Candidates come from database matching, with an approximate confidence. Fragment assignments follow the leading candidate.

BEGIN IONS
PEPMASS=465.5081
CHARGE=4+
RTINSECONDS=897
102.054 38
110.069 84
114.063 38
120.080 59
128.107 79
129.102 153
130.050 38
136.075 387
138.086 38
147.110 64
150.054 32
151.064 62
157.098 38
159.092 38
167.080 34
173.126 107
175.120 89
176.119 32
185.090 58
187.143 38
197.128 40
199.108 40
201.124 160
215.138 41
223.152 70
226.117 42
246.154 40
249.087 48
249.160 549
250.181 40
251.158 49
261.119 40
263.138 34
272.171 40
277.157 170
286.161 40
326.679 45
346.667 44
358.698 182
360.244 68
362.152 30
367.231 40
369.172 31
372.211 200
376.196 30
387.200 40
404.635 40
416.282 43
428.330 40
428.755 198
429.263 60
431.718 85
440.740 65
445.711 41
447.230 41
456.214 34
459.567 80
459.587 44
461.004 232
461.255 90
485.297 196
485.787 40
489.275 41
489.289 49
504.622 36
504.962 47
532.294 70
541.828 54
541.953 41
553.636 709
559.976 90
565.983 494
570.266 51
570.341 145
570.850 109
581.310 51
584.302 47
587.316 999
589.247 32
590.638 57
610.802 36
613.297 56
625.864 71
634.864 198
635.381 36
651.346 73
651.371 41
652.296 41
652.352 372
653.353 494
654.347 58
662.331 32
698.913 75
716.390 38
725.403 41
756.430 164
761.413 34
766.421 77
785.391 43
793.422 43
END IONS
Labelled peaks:
* 175.120 = y1
* 387.200 = y3
* 372.211 = y6++
* 428.755 = y7++
* 485.297 = y8++
* 541.828 = y9++
* 570.341 = y10++
* 634.864 = y11++
* 698.913 = y12++
* 756.430 = y13++
* 504.622 = y13+++
* 553.636 = y14+++
* 587.316 = y15+++
* 440.740 = y15++++
* 201.124 = b2
* 445.711 = b8++
* 613.297 = y5-NH3
* 725.403 = y6-H2O
* 625.864 = y11-H2O++
* 173.126 = a2
* 461.004 = precursor-H2O++++
* 461.255 = precursor-NH3++++
* 102.054 = imm. E
Best match: VTM[Oxidation]DKEGLLLLSRPDR (99%)
Formula: C79H139N23O26S
Mass error: +2.7 ppm
Matched intensity: 40%
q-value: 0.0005
Precursor neutral mass: 1858.003 Da

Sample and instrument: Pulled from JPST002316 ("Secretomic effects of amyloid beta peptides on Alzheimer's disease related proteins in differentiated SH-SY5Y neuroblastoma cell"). Origin (species): Homo sapiens. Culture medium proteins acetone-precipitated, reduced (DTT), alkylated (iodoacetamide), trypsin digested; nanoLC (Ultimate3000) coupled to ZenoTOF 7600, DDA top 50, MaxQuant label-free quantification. Recorded for this sample: strain: SH-SY5Y; material: culture medium (secretome); differentiation: retinoic acid and BDNF; dose: 100 µg/mL; medium: DMEM with 10% FBS; method: nanoLC ZenoTOF 7600 DDA. The protein sample was treated with trypsin for digestion. Fragmentation used: HCD.